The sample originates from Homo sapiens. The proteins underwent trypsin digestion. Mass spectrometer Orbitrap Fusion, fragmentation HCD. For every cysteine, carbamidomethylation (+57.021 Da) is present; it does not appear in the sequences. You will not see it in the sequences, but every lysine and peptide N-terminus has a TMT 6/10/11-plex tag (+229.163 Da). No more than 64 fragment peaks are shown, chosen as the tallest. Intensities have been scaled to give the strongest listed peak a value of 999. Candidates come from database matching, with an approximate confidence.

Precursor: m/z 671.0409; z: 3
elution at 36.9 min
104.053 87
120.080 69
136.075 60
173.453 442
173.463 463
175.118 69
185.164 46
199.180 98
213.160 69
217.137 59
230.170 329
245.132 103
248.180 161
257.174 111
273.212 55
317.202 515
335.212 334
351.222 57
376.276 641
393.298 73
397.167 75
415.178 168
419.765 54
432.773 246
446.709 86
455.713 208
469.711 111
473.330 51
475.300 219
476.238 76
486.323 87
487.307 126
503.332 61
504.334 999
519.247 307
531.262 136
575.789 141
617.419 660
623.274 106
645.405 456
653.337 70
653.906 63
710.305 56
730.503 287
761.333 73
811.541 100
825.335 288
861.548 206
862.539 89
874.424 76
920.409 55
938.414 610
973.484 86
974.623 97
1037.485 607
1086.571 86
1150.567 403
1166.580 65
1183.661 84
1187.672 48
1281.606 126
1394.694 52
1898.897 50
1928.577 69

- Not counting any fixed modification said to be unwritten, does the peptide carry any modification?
  Yes, it is modified: oxidation on M3 and deamidation on N5.

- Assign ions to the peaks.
  104.053,imm(M)
185.164,internal IV-CO
213.160,internal IV
217.137,internal LM-CO
230.170,tag ion
245.132,internal LM
376.276,y(1)
476.238,b(2)
486.323,y(2)-H2O
487.307,y(2)-NH3
504.334,y(2)
617.419,y(3)
623.274,b(3)
710.305,b(4)
730.503,y(4)
761.333,b(5)-CH4SO
825.335,b(5)
861.548,y(5)
874.424,b(6)-CH4SO
920.409,b(6)-H2O
938.414,b(6)
973.484,b(7)-CH4SO
974.623,y(6)
1037.485,b(7)
1086.571,b(8)-CH4SO
1150.567,b(8)
1281.606,b(9)
1394.694,b(10)

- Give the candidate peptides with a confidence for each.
  MDM[Oxidation]SN[Deamidated]IVLMLIQK
Assignment confidence: high, 90%
Runners-up: M[Oxidation]DMSN[Deamidated]IVLMLIQK (very low, 10%)

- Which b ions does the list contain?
  b2, b3, b4, b5, b6, b7, b8, b9 and b10.

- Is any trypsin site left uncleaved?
  Zero missed sites.

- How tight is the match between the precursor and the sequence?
  That is an error of +2.0 ppm, since the calculated m/z is 671.0396.

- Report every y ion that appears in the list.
  y1, y2, y3, y4, y5 and y6.